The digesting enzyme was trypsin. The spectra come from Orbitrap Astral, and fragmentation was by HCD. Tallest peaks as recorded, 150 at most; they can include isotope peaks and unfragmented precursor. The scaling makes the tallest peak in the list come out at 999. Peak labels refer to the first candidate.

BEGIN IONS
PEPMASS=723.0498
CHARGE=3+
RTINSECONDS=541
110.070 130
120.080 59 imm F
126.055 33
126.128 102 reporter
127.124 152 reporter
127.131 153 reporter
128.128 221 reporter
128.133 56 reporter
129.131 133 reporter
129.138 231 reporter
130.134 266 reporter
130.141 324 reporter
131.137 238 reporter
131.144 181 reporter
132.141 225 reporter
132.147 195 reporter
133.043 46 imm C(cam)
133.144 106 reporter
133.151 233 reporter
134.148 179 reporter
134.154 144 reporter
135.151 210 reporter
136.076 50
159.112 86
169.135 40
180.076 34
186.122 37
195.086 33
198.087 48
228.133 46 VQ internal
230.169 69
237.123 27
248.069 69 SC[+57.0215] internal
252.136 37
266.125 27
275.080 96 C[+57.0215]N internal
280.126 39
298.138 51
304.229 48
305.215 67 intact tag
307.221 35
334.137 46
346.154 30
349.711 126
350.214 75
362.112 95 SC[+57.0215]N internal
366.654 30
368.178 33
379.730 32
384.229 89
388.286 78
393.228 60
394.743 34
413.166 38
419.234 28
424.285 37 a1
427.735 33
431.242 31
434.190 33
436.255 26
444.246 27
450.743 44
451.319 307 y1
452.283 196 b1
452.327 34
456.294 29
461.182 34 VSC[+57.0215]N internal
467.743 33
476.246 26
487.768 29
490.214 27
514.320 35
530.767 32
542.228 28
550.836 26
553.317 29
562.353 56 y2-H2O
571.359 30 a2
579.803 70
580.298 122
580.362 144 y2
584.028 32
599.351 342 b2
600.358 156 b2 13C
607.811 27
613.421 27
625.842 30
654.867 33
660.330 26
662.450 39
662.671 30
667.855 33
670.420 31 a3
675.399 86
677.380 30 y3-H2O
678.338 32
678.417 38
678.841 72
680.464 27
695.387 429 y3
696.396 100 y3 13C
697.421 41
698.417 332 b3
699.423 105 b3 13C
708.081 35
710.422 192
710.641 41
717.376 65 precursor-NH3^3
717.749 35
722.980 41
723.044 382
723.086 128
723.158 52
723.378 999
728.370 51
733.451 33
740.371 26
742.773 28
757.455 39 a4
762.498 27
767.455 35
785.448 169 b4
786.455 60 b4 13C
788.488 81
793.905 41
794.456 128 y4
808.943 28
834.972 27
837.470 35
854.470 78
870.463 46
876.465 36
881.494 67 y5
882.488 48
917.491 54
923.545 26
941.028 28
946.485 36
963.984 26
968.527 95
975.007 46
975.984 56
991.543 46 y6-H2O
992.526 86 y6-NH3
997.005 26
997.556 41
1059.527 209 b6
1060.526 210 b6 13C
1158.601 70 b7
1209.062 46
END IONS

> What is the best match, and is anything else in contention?
[+304.2071]-FFVSC[+57.0215]NVQSVDEK[+304.2071] (confidence 0.99)

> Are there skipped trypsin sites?
No.

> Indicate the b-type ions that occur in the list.
b1, b2, b3, b4, b6 and b7.

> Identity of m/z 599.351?
What appears at m/z 599.351 is b2, namely the first 2 residues (FF), charge 1+.

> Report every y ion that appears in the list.
y1, y2, y3, y4 and y5.